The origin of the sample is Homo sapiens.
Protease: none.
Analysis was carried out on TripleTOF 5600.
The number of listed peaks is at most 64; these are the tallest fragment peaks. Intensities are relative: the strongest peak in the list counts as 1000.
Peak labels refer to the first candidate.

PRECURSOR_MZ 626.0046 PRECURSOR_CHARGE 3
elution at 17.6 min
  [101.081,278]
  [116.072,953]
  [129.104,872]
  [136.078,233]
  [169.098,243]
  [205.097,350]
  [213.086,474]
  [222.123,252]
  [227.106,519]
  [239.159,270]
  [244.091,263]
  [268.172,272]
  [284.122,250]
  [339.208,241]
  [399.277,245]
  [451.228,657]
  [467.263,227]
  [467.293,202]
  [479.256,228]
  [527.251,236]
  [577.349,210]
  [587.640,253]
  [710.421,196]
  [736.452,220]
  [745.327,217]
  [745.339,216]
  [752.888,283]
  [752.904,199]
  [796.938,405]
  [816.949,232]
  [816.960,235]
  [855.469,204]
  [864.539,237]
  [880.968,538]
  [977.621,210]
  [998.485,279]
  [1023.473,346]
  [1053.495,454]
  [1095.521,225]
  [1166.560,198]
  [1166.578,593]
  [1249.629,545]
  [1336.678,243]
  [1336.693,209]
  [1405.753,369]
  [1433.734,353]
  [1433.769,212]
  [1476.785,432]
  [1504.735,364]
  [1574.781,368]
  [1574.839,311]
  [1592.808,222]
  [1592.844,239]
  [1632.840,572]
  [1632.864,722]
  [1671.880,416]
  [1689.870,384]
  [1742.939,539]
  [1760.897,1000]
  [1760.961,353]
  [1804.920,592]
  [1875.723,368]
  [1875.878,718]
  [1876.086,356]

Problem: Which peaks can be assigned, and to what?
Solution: y1 116.072 | b2 169.098 | y2-NH3 227.106 | b3 284.122 | internal PGLAK 467.293 | b9++ 527.251 | y7 710.421 | b14++ 752.888 | y14++ 796.938 | b15++ 816.949 | b16++ 880.968 | b9 1053.495 | b10 1166.578 | b13 1433.734 | y14-H2O 1574.839 | y14 1592.844 | b15 1632.864 | y15-H2O 1689.870 | b16-H2O 1742.939 | b16 1760.897 | y16 1804.920

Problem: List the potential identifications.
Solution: APDQDEIQRLPGLAKQP [very strong, 99%]

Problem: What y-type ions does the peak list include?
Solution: y1, y7, y14 and y16.

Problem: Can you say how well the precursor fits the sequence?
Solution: The theoretical m/z is 626.0023, which gives an error of +3.7 ppm.